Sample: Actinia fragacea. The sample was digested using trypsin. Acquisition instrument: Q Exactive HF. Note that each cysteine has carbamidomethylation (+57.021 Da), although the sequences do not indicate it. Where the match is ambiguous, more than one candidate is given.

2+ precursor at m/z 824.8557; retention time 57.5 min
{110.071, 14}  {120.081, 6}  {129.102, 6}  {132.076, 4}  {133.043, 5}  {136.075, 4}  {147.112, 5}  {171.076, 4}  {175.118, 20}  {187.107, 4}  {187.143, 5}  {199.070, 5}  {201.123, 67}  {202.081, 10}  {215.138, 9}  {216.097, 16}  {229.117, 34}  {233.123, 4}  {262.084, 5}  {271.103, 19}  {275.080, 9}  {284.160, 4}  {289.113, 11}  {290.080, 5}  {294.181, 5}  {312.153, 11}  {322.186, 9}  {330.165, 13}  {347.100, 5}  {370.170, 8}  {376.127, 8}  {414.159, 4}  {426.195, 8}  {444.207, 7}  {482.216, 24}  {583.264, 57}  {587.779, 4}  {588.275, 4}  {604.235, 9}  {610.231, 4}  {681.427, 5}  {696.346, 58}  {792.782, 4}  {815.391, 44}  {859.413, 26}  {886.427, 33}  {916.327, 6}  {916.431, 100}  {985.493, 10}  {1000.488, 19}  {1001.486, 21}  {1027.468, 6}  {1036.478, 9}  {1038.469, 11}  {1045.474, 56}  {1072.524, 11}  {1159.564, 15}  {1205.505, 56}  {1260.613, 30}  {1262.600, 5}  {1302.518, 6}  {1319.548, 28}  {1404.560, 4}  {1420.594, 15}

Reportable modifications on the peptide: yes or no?
No modifications to list.

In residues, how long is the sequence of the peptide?
13 amino acid residues.

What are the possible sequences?
DITNCEGYITCFR
Est. probability: 99%

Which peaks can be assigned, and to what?
y7 916.431; a2 201.123; y5 696.346; y4 583.264; y8 1045.474; y9 1205.505; b2 229.117; y10 1319.548; y6 859.413; y3 482.216; y1 175.118; TN internal 216.097; y11 1420.594; b3 330.165; b3-H2O 312.153; y2 322.186; IT internal 215.138; b5 604.235; NC internal 275.080; b4-H2O 426.195; TNC internal 376.127; b4 444.207; imm F 120.081; y8-H2O 1027.468; y10-NH3 1302.518; CEG internal 347.100; imm C(cam) 133.043; TC internal 262.084; IT-CO internal 187.143; CE internal 290.080; imm Y 136.075

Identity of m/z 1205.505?
For m/z 1205.505, the assignment is y9: the last 9 residues (CEGYITCFR), charge 1+.

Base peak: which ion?
For m/z 916.431, the assignment is y7: the last 7 residues (GYITCFR), charge 1+.